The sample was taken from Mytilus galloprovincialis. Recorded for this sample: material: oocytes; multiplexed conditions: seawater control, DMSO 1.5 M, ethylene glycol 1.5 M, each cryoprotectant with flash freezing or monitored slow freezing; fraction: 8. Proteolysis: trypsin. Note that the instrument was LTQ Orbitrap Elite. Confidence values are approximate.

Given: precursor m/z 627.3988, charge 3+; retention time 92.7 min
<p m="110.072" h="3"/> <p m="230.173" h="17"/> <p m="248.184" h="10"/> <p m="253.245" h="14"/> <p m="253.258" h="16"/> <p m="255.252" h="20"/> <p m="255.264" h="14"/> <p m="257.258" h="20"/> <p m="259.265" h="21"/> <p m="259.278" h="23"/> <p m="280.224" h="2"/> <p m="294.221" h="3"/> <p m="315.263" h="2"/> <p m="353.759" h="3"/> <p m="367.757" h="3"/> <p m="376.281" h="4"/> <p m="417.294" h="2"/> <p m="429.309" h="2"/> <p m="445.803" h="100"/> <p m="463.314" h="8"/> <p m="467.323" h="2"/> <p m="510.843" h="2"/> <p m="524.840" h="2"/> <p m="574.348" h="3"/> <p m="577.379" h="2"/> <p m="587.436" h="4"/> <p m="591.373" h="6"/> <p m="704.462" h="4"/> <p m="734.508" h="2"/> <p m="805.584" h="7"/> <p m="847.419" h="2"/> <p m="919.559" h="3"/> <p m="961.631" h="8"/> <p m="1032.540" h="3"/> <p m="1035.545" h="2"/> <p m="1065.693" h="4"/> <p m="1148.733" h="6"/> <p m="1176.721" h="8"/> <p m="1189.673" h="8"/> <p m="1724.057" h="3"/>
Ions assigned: 376.28 y1 +K(tmt); 704.46 y4 +SQL; 587.44 b1 +(tmt)-K(tmt); 294.22 b1²⁺; 734.51 b2 +F; 367.76 b2²⁺; 417.29 b3²⁺ +V; 524.84 b5²⁺ +SQ; 1176.72 b6 +Q; 805.58 a3; 1148.73 a6; 230.17 cleaved tag
Likeliest peptide: (tmt)-K(tmt)FVSQQSQLK(tmt) (65%)
Precursor neutral mass: 1879.175 Da